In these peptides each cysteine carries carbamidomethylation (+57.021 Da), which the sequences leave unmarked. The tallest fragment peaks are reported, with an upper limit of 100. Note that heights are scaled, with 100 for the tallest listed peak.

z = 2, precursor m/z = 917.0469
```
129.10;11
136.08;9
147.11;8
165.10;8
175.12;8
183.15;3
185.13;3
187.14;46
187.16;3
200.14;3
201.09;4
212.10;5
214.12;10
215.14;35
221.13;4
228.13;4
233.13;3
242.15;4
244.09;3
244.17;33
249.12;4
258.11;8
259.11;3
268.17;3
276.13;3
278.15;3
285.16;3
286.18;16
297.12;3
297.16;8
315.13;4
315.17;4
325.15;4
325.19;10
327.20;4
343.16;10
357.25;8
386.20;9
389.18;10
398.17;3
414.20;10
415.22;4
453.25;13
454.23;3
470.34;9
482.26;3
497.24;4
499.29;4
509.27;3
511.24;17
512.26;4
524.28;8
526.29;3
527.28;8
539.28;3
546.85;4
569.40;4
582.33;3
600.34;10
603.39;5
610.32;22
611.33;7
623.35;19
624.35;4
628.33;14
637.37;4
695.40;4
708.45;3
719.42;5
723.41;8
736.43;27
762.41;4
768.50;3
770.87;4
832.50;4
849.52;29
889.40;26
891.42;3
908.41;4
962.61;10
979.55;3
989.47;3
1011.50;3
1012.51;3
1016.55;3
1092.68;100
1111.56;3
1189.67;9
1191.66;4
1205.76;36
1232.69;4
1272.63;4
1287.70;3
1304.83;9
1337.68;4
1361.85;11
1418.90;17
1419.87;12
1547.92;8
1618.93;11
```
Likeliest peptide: TIAQ[+0.9840]GGVLPNIQAVLLPK
Probability correct: 99%
Modified residues: deamidation on Q4
Measured neutral mass: 1832.079 Da
Order not fixed by the main ion series: T1-I2, P9-I11, Q12-A13
Ions assigned: y10 at 1092.68; a2 at 187.14; y11 at 1205.76; b2 at 215.14; y2 at 244.17; b7-18 at 610.32; int(PNIQAV) at 623.35; b3 at 286.18; b7 at 628.33; int(PNIQ) at 453.25; y1-18 at 129.10; y13 at 1361.85; int(GGV) at 214.12; int(LPN) at 325.19; int(Q[+0.9840]GGV) at 343.16; y4 at 470.34; y12 at 1304.83; int(AQ[+0.9840]G) at 258.11; int(PNIQA) at 524.28; y3 at 357.25; y1 at 147.11; b8-18 at 723.41; y15 at 1547.92; y11^2+ at 603.39; int(PN) at 212.10; int(AQ[+0.9840]GG) at 315.13; int(AQ[+0.9840]) at 201.09; int(NI) at 228.13; y10^2+ at 546.85; int(GGVL) at 327.20; b4 at 415.22; int(IQ) at 242.15; y5 at 569.40; int(IA) at 185.13; int(Q[+0.9840]GG) at 244.09; b5-18 at 454.23; int(NI-28) at 200.14; y7 at 768.50; b3-18 at 268.17

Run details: The specimen is from Homo sapiens. Conditions of this sample: run type: fraction series; strain: Hep3B; material: cells; health: hepatocellular carcinoma; method: Q Exactive, data-dependent LC-MS/MS; fraction: fraction 17. Fragmentation method: HCD.